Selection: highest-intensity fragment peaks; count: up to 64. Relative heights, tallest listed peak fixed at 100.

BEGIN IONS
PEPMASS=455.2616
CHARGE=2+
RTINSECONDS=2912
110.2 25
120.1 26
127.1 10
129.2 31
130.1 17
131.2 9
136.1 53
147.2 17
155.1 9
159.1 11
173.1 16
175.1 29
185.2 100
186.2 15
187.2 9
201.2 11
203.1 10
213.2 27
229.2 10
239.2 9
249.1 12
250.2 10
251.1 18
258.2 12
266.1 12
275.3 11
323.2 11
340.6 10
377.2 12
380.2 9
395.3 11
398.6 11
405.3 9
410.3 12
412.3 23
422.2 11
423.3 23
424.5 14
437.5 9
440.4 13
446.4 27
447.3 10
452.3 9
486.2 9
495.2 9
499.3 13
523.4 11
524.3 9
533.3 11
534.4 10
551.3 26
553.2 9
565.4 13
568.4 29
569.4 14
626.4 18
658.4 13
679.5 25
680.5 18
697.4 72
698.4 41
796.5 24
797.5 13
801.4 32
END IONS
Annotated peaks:
- 147.2: y1
- 275.3: y2
- 412.3: y3
- 568.4: y5
- 697.4: y6
- 796.5: y7
- 213.2: b2
- 129.2: y1-H2O
- 258.2: y2-NH3
- 395.3: y3-NH3
- 551.3: y5-NH3
- 185.2: a2
- 446.4: precursor-H2O++
- 110.2: Imm-H
- 569.4: y5 isotope
- 698.4: y6 isotope
- 797.5: y7 isotope
Potential peptides: {"LVEGVHQK": "confident"}
Modifications: none
Molecular formula: C40H68N12O12
Calculated mass: 908.5080 Da
Share of listed intensity explained: 43%
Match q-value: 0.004
Measured neutral mass: 908.509 Da
Residues the ladder does not order: G4-V5

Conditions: Digestion: trypsin. The mass spectrometer used was Orbitrap Fusion, with HCD as the fragmentation method. Fragments were measured at unit resolution, so match them within 0.5 m/z.